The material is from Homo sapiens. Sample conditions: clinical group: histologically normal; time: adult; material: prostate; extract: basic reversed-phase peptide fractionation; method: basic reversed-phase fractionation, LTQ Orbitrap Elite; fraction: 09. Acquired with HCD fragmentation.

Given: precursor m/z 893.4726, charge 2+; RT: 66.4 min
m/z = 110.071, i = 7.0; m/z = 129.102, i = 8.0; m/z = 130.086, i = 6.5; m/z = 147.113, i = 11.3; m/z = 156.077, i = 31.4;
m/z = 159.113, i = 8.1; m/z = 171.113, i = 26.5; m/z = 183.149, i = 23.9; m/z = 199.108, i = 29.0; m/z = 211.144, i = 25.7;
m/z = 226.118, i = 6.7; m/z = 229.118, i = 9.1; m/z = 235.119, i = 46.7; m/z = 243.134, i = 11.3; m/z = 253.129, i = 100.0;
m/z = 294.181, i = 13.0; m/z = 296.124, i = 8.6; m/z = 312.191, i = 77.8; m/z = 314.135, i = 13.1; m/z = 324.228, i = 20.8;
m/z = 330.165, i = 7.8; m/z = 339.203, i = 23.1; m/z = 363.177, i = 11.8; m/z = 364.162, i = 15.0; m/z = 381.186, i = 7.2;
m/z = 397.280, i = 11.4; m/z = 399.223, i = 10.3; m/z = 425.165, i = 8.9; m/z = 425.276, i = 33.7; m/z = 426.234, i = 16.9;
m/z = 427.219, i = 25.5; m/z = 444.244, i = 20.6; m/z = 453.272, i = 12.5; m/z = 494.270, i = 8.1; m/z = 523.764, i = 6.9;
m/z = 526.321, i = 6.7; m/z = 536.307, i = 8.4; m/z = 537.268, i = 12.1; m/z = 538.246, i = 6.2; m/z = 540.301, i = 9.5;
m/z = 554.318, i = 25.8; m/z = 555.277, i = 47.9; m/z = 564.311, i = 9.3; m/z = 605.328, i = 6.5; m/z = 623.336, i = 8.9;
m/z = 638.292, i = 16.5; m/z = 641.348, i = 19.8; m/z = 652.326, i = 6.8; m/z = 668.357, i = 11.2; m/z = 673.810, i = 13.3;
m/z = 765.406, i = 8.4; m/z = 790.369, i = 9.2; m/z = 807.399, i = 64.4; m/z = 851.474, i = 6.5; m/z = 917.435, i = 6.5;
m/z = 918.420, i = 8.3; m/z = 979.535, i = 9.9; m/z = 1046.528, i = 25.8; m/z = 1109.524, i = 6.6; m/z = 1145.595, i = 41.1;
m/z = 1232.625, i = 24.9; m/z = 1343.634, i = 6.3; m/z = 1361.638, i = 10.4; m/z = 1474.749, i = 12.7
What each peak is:
mz,ion
156.077,y1 +H
253.129,y2 +P
381.186,y3 +Q
494.270,y4 +L
807.399,y7 +PSE
1145.595,y10 +PLQ
1232.625,y11 +S
1474.749,y13 +LE
199.108,b2 +TP
312.191,b3 +I
425.276,b4 +L
554.318,b5 +E
641.348,b6 +S
235.119,y2-H2O
363.177,y3-H2O
364.162,y3-NH3
790.369,y7-NH3
294.181,b3-H2O
536.307,b5-H2O
623.336,b6-H2O
171.113,a2
397.280,a4
526.321,a5
183.149,internal PI-CO
211.144,internal PI
226.118,internal QP
243.134,internal LE
296.124,internal ESP-H2O
314.135,internal ESP
324.228,internal PIL
330.165,internal LES
339.203,internal PLQ
426.234,internal SPLQ
427.219,internal LESP
453.272,internal PILE
540.301,internal PILES
555.277,internal PSELQ
652.326,internal PLQPSE
110.071,imm. H
Suggested sequence: TPILESPLQPSELQPH
Reliability: very strong
Mods: none | Precursor mass error: -0.1 ppm | Intensity explained: 78% | Protein: Latent-transforming growth factor beta-binding protein 2 (LTBP2, Q14767) | Residues: 1702-1717 | Protein's organism: Homo sapiens